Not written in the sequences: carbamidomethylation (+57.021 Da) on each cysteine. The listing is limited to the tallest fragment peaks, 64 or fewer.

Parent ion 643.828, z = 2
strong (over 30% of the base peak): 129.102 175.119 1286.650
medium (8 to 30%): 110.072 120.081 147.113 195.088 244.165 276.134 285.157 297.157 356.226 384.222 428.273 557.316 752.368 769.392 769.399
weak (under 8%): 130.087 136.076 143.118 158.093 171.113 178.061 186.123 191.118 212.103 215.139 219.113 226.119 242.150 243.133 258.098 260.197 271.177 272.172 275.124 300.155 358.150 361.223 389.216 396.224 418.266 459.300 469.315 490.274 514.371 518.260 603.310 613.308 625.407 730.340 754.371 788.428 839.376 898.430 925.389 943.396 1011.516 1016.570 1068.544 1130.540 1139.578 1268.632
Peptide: FAGLEPDEPRR, 0.99
Chemical formula: C56H87N17O18 | Calculated mass: 1285.6415 Da | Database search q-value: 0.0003 | Protein match: DUF3598 domain-containing protein (LOC100833038, I1HA69) | Organism: Brachypodium distachyon | Precursor neutral mass: 1285.641 Da
Assigned peaks:
mz,ion
175.119,y1
428.273,y3
557.316,y4
769.392,y6
898.430,y7
1011.516,y8
1068.544,y9
1139.578,y10
219.113,b2
276.134,b3
389.216,b4
518.260,b5
730.340,b7
158.093,y1-NH3
752.368,y6-NH3
191.118,a2
361.223,a4
1286.650,precursor
242.150,internal AGL
300.155,internal GLE
120.081,immonium F

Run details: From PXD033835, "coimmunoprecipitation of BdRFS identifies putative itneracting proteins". The sample originates from Brachypodium distachyon. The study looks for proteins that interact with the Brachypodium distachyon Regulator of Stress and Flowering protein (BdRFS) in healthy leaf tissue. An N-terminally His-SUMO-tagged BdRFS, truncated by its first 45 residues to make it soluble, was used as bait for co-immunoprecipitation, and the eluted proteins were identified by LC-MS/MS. Sample details: material: leaf; health: healthy; extract: co-immunoprecipitation eluate, in-gel trypsin digest. The proteins underwent trypsin digestion. Instrument for these spectra: Q Exactive HF. Charge deconvolution was applied to those fragments whose charge was readable.